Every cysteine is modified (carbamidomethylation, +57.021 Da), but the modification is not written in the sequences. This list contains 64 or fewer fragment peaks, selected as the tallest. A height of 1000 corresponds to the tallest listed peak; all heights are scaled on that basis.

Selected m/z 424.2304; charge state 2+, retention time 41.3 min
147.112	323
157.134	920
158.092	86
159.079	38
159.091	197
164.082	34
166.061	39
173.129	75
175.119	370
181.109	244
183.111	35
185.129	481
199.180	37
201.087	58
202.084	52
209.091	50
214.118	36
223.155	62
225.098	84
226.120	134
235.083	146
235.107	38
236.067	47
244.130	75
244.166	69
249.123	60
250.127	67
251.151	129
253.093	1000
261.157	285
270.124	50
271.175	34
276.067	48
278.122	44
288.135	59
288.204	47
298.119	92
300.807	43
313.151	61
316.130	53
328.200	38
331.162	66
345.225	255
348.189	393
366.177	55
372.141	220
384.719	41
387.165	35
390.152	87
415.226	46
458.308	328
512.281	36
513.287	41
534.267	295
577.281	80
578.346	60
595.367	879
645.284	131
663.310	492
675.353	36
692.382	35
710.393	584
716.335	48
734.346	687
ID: HDHLGLR, probability 99%
Modifications: none
Elemental formula: C36H58N14O10
Share of listed intensity explained: 40%
Bond coverage: 6 of 6
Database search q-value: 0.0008
Observed mass: 846.446 Da
Cleavage: one end was not made by the enzyme
Order not shown by the fragments: none
Peak assignments:
- 175.12: y1+
- 288.20: y2+
- 345.23: y3+
- 458.31: y4+
- 595.37: y5+
- 710.39: y6+
- 253.09: b2+
- 390.15: b3+
- 158.09: y1-NH3+
- 271.18: y2-NH3+
- 328.20: y3-NH3+
- 578.35: y5-NH3+
- 692.38: y6-H2O+
- 235.08: b2-H2O+
- 372.14: b3-H2O+
- 225.10: a2+
- 415.23: p-H2O++
- 366.18: internal DHL

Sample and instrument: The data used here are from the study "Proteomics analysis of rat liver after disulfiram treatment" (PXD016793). The sample comes from Rattus norvegicus. Recorded for this sample: strain: Sprague-Dawley; material: liver; treatment: disulfiram; dose: 100 mg/kg body weight; medium: standard diet; time: 12 weeks. Proteins were cut into peptides with trypsin. The instrument in this experiment was Q Exactive; ions were fragmented by HCD.